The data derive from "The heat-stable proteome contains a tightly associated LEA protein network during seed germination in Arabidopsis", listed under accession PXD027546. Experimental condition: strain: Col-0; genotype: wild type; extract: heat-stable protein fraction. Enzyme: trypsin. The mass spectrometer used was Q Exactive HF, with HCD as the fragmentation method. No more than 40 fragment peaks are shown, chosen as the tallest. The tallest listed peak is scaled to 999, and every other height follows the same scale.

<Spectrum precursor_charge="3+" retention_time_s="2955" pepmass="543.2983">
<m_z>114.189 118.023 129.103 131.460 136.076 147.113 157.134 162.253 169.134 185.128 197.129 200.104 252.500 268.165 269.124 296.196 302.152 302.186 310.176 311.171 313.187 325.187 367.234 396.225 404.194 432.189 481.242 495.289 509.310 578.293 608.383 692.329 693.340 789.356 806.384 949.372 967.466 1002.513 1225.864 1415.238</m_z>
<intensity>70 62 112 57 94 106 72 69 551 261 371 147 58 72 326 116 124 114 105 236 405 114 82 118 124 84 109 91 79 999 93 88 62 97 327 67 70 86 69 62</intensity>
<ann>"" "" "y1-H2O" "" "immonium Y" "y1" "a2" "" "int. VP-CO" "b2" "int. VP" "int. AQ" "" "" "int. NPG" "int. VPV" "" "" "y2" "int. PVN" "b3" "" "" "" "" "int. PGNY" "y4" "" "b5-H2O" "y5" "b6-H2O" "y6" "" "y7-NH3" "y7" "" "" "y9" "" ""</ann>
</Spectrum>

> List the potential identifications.
LAQITVPVNNPGNYK (confidence 99%)

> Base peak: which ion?
The ion at m/z 578.293 is y5, corresponding to the last 5 residues (PGNYK), charge 1+.

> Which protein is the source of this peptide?
Vicilin-like seed storage protein At3g22640 (PAP85, Q9LUJ7), residues 175 to 189; it is shared, with other genes numbering 2.

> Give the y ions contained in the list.
y1, y2, y4, y5, y6, y7 and y9.